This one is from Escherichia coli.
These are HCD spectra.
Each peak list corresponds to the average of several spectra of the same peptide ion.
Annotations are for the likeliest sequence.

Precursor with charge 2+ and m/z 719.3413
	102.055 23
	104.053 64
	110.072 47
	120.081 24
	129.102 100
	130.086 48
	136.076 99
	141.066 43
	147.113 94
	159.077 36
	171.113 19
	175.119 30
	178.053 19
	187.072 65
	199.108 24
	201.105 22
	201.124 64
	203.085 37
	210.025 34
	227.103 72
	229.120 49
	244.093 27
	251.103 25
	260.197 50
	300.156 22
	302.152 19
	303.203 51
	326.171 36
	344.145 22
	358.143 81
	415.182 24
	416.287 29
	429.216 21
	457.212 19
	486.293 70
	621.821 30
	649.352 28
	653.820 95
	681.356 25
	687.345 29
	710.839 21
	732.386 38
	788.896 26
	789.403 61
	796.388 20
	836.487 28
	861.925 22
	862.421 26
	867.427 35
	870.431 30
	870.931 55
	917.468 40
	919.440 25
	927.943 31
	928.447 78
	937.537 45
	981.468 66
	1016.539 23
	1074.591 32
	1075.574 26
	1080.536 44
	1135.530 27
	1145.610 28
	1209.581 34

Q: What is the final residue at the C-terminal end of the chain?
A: Lysine, i.e. K.

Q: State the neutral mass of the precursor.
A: From (m/z − 1.00728) × 2 we get 1436.668 Da.

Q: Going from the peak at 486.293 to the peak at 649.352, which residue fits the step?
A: gap=163.059; residue=tyrosine (Y); residue mass=163.063

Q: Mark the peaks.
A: 147.113 (y1); 260.197 (y2); 486.293 (y4); 649.352 (y5); 796.388 (y6); 867.427 (y7); 981.468 (y8); 1080.536 (y9); 1209.581 (y10); 653.820 (y11++); 358.143 (b3); 457.212 (b4); 129.102 (y1-H2O); 130.086 (y1-NH3); 732.386 (y6-CH4SO); 917.468 (y8-CH4SO); 1016.539 (y9-CH4SO); 621.821 (y11-CH4SO++); 201.105 (a2); 429.216 (a4); 687.345 (parent-CH4SO++); 326.171 (int. PEV); 102.055 (immonium E); 104.053 (immonium M); 136.076 (immonium Y)

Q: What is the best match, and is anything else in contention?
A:
1. MPEVNAM[+15.9949]YPELK | 0.99

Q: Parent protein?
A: Putative uncharacterized protein YdfE (ydfE, Q47138), residues 157 to 168.

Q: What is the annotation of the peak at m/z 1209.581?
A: The peak at m/z 1209.581 belongs to y10, i.e. the last 10 residues (EVNAMYPELK), charge 1+.

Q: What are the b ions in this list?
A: b3 and b4.